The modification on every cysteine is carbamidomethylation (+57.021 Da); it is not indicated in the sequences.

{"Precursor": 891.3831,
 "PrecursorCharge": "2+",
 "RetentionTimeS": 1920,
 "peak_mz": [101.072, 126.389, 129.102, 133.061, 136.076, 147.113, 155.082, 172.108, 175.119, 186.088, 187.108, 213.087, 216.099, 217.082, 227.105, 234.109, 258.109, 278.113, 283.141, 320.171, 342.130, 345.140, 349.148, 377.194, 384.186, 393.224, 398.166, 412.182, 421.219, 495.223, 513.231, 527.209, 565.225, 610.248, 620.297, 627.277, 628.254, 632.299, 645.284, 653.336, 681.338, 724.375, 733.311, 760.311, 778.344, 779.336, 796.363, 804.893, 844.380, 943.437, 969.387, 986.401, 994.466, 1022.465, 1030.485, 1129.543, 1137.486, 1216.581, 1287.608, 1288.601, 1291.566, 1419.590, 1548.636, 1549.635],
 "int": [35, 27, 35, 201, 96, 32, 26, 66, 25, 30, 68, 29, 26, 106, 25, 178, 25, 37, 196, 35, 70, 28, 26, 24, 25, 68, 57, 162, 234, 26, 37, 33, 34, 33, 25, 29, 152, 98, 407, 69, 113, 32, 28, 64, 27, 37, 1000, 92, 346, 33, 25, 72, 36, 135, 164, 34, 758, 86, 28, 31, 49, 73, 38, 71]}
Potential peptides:
#1 RYTPYDPEDPGQETN	almost certain, 99%
PTMs: none
Formula: C76H108N20O30
Error: -1.3 ppm
Share of listed intensity explained: 74%
Measured neutral mass: 1780.752 Da
Order not shown by the fragments: R1-Y2, P4-Y5, P7-E8, P10-G11, Q12-E13
Annotation:
133.061,y1
234.109,y2
645.284,y6
760.311,y7
986.401,y9
320.171,b2
421.219,b3
681.338,b5
796.363,b6
1022.465,b8
1137.486,b9
1291.566,b11
1548.636,b13
216.099,y2-H2O
217.082,y2-NH3
345.140,y3-H2O
627.277,y6-H2O
628.254,y6-NH3
969.387,y9-NH3
778.344,b6-H2O
779.336,b6-NH3
393.224,a3
653.336,a5
994.466,a8
155.082,internal PG
186.088,internal GQ
213.087,internal DP
227.105,internal PE
258.109,internal QE
283.141,internal PGQ
342.130,internal DPE
398.166,internal DPGQ
412.182,internal PGQE
513.231,internal PGQET
101.072,imm(Q)
136.076,imm(Y)

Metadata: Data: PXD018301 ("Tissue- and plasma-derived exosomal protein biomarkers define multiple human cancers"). The study's record names Homo sapiens and Mus musculus. Sample conditions: strain: AsPC-1 (pancreatic cancer cell line); material: exosomes from cell culture supernatant; extract: sequential ultracentrifugation, tryptic digest. Peptides were produced with trypsin as the protease. Fragmentation by HCD.